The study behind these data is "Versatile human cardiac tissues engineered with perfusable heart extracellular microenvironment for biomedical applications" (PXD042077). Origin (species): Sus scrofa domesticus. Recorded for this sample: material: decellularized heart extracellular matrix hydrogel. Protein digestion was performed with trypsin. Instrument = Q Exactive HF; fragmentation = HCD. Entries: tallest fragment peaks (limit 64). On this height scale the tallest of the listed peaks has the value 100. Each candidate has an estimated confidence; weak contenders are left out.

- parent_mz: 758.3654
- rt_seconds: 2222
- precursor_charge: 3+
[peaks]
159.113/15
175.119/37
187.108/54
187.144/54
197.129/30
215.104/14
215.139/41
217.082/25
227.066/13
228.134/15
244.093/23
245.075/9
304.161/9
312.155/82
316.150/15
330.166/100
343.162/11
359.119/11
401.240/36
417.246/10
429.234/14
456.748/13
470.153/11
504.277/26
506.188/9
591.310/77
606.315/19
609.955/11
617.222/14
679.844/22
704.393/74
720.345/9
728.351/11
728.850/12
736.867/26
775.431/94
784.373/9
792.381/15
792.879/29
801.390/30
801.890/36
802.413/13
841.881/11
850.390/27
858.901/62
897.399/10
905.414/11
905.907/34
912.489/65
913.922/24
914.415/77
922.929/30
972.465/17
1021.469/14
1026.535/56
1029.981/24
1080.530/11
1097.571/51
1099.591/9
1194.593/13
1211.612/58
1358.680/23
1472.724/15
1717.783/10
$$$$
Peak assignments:
- y1, 175.119
- DV-CO internal, 187.108
- a2, 187.144
- b2-H2O, 197.129
- DV internal, 215.104
- b2, 215.139
- TD internal, 217.082
- DE-H2O internal, 227.066
- VQ internal, 228.134
- QD internal, 244.093
- DE internal, 245.075
- y2, 304.161
- b3-H2O, 312.155
- TDV internal, 316.150
- b3, 330.166
- DVQ internal, 343.162
- DEN internal, 359.119
- a4, 401.240
- y3, 417.246
- b4, 429.234
- y8^2, 456.748
- y4, 504.277
- DENF internal, 506.188
- y5, 591.310
- y11^2, 606.315
- y12^2, 679.844
- y6, 704.393
- y13-NH3^2, 728.351
- y13-NH3^2 13C, 728.850
- y13^2, 736.867
- y7, 775.431
- y14-H2O^2, 792.381
- y14-NH3^2, 792.879
- y14^2, 801.390
- y14^2 13C, 801.890
- y15-NH3^2, 850.390
- y15^2, 858.901
- b8-H2O, 897.399
- y8, 912.489
- y16-H2O^2, 913.922
- y16-NH3^2, 914.415
- y16^2, 922.929
- y17^2, 972.465
- y18-NH3^2, 1021.469
- y9, 1026.535
- y18^2, 1029.981
- y10, 1097.571
- y11-NH3, 1194.593
- y11, 1211.612
- y12, 1358.680
- y13, 1472.724
Match: LTDVQDENFNANHALSSLER - high, 99%
PTMs: none; Formula: C95H149N29O36; Mass error: +1.0 ppm; Bonds covered: 18 of 19; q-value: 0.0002